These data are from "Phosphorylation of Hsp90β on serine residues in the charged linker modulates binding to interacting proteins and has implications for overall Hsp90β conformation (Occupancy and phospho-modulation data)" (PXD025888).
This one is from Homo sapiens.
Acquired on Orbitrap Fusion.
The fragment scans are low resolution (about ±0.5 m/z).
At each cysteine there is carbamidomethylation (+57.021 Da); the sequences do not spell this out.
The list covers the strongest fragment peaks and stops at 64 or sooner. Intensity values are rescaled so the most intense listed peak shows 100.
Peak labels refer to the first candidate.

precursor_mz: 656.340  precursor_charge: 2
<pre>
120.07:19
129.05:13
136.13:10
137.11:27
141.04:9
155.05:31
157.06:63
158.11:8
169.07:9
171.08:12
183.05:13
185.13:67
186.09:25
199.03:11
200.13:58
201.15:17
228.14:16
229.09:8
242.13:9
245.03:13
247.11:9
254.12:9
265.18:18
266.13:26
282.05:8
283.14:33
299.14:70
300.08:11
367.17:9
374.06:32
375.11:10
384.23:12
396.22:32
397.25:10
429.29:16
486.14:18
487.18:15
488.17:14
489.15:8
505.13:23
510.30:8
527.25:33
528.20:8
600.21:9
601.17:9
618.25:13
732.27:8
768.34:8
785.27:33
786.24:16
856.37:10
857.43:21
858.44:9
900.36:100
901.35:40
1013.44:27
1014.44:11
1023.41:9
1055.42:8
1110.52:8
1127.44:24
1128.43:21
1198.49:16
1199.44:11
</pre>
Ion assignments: [(900.36, "y7"), (299.14, "b3"), (185.13, "b2"), (157.06, "a2"), (901.35, "y7 isotope"), (527.25, "y4 or b5"), (283.14, "y2"), (785.27, "y6 or b7"), (396.22, "y3"), (155.05, "y1"), (1013.44, "y8"), (137.11, "y1-H2O"), (266.13, "y2-NH3"), (1127.44, "y9"), (1128.43, "y9 isotope"), (265.18, "y2-H2O"), (1198.49, "y10"), (384.23, "a4"), (1199.44, "y10 isotope"), (1014.44, "y8 isotope"), (397.25, "y3 isotope"), (282.05, "b3-NH3")]
What it could be:
1) LANIDEEMLQK(+8.01) (0.99)
PTMs: a heavy SILAC label on K11 | Formula: C49[13C]6H94N12[15N]2O20S | Explained intensity: 56% | Protein's organism: Homo sapiens | Neutral mass: 1310.665 Da